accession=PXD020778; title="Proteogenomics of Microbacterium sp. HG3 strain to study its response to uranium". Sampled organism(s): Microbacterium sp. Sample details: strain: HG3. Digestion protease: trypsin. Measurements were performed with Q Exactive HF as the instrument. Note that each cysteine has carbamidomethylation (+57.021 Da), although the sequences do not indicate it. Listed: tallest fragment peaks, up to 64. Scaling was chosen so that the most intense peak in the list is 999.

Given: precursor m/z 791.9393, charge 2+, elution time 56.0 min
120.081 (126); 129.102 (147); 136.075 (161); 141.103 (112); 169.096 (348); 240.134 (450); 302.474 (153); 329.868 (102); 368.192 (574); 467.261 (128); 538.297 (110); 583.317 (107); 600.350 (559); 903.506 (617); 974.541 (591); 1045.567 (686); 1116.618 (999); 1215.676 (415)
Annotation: 600.350 [y(5)] | 903.506 [y(8)] | 974.541 [y(9)] | 1045.567 [y(10)] | 1116.618 [y(11)] | 1215.676 [y(12)] | 169.096 [b(2)] | 240.134 [b(3)] | 368.192 [b(4)] | 467.261 [b(5)] | 538.297 [b(6)] | 583.317 [y(5)-17] | 141.103 [a(2)] | 120.081 [imm F]
Top candidate: PAAQVAAAGFVPVQTR 99%
Calculated monoisotopic mass: 1581.8627 Da | Precursor error: +0.8 ppm | Cleavages seen: 8 of 15 | Protein: Fe-S cluster assembly protein SufD (sufD, A0AAJ6AR92) | Residues: 24-39 | Peptide ends: one end was not made by the enzyme | Residues whose order the peaks leave open: P1-A2, G9-V11, P12-R16